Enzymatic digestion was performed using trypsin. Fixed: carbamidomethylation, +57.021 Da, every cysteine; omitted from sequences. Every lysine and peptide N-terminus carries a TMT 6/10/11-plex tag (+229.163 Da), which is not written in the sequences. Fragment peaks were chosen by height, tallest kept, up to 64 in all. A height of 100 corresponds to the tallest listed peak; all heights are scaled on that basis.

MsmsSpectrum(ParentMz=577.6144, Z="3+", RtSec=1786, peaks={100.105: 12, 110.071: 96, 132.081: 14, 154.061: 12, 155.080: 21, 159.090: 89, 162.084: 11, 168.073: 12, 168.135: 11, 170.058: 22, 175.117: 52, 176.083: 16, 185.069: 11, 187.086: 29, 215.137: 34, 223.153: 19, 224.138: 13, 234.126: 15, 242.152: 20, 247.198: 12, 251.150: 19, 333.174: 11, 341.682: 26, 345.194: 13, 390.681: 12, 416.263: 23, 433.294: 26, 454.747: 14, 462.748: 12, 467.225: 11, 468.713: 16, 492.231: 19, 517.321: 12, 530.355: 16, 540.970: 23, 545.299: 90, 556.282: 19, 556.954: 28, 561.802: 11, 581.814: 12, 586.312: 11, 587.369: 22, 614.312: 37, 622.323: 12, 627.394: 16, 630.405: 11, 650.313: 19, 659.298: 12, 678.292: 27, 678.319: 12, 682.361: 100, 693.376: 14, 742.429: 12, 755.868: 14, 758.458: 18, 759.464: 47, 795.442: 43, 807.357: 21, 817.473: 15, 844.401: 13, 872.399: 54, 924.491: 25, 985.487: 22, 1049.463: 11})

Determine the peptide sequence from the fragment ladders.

At charge 3+, a precursor m/z of 577.6144 gives a neutral mass of 1729.821 Da.

The y ladder begins at 19.018 (water plus a proton) and is read from the C-terminus:
y1 175.117: +156.099 = R
y3 416.263: +241.146 = a gap consistent with L/I + Q
y4 545.299: +129.036 = E
y5 682.361: +137.062 = H
y6 795.442: +113.081 = L/I
y7 924.491: +129.049 = E
The whole peptide (MH+) lies 806.34 above the last y ion, matching a gap of unknown composition

b series, N-terminal end first, starting from the mass of a proton (1.007):
b1 345.194: +344.187 = D with the terminal +229.16
b2 492.231: +147.037 = M(+15.99)
b3 678.319: +186.088 = W
b4 807.357: +129.038 = E

That gives DM[Oxidation]WEELHE<241.146>R; these steps do not settle the rest. Any L could be I.

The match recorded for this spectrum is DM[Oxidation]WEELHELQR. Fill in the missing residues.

LQ weighs 241.143, for the gap of 241.146.
Total: 1729.830 Da calculated, 1729.821 Da from the precursor.

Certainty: very strong
Identified fragments: 682.361 = y5 | 110.071 = H immonium | 545.299 = y4 | 159.090 = W immonium | 872.399 = b5-CH4SO | 175.117 = y1 | 795.442 = y6 | 614.312 = b3-CH4SO | 341.682 = y5++ | 924.491 = y7 | 416.263 = y3 | 807.357 = b4 | 650.313 = a3 | 251.150 = internal-LH | 223.153 = internal-LH-CO | 492.231 = b2 | 556.282 = p-CH4SO+++ | 345.194 = b1 | 678.319 = b3 | 462.748 = y7++ | 1049.463 = b6 | 333.174 = y5-NH3++